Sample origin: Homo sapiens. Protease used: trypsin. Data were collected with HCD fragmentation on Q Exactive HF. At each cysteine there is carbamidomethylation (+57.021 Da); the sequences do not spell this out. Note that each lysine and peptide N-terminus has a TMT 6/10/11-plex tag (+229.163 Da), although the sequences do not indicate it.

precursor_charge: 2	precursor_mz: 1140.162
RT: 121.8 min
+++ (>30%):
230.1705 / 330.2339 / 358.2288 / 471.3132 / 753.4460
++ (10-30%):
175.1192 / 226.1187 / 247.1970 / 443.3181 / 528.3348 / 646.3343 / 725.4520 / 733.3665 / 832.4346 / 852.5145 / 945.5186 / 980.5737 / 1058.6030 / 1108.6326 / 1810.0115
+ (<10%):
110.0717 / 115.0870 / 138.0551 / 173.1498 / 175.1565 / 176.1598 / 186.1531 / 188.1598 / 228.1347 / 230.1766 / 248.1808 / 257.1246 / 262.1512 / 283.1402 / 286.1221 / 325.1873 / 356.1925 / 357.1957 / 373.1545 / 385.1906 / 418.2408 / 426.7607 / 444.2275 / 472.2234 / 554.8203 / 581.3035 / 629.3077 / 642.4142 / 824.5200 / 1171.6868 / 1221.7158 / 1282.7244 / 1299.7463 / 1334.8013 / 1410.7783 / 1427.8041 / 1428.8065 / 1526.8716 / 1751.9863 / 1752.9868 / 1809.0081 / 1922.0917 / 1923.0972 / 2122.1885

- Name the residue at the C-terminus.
  That is arginine (R).

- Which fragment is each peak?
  {"175.1192": "y1", "262.1512": "y2", "418.2408": "y4", "646.3343": "y6", "733.3665": "y7", "832.4346": "y8", "945.5186": "y9", "1058.6030": "y10", "1171.6868": "y11", "1299.7463": "y12", "1427.8041": "y13", "1526.8716": "y14", "1751.9863": "y16", "1809.0081": "y17", "1922.0917": "y18", "358.2288": "b1", "471.3132": "b2", "528.3348": "b3", "753.4460": "b5", "852.5145": "b6", "980.5737": "b7", "1108.6326": "b8", "1221.7158": "b9", "1334.8013": "b10", "629.3077": "y6-17", "1282.7244": "y12-17", "1410.7783": "y13-17", "330.2339": "a1", "443.3181": "a2", "725.4520": "a5", "824.5200": "a6", "226.1187": "int(PQ)", "228.1347": "int(QV)", "257.1246": "int(QQ)", "283.1402": "int(GPQ)", "286.1221": "int(PMG)", "325.1873": "int(PQV)", "356.1925": "int(QVQ)", "373.1545": "int(SPMG)", "385.1906": "int(PMGV)", "472.2234": "int(PMGVS)", "581.3035": "int(PQVQQ)", "230.1705": "whole tag", "1428.8065": "y13 isotope", "1752.9868": "y16 isotope", "1810.0115": "y17 isotope", "1923.0972": "y18 isotope"}

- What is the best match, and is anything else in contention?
  QLGPQVQQIILVSPMGVSR
Probability: 0.99
Also possible: none

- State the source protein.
  General vesicular transport factor p115 (USO1, O60763), residues 152 to 170.

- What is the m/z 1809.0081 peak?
  At m/z 1809.0081 the ion is y17, which denotes the last 17 residues (GPQVQQIILVSPMGVSR), charge 1+.